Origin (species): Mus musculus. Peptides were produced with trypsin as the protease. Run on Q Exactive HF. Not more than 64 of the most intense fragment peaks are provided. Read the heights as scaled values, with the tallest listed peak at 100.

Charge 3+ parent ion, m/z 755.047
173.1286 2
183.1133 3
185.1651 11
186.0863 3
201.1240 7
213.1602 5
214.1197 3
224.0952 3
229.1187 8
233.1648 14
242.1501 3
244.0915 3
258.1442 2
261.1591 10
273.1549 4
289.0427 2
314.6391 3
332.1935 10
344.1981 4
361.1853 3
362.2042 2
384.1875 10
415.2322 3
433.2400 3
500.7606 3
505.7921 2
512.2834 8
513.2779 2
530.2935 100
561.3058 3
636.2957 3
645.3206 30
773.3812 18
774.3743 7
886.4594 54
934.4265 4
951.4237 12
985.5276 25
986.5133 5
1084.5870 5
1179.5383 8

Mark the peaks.
332.1935 [y3] | 530.2935 [y5] | 645.3206 [y6] | 773.3812 [y7] | 886.4594 [y8] | 985.5276 [y9] | 1084.5870 [y10] | 261.1591 [b2] | 362.2042 [b3] | 433.2400 [b4] | 561.3058 [b6] | 951.4237 [b10] | 1179.5383 [b12] | 258.1442 [y2-17] | 512.2834 [y5-18] | 344.1981 [b3-18] | 415.2322 [b4-18] | 233.1648 [a2] | 185.1651 [int(VI-28)] | 186.0863 [int(GQ)] | 201.1240 [int(EV-28)] | 213.1602 [int(VI)] | 229.1187 [int(EV)] | 242.1501 [int(IQ)] | 244.0915 [int(QD)] | 384.1875 [int(PTGQ)]

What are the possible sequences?
#1 IFTAGAGM[Oxidation]GEVEVVIQDPTGQK (99%)

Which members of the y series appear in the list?
y3, y5, y6, y7, y8, y9 and y10.

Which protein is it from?
Filamin-A (Flna, Q8BTM8), residues 406 to 427.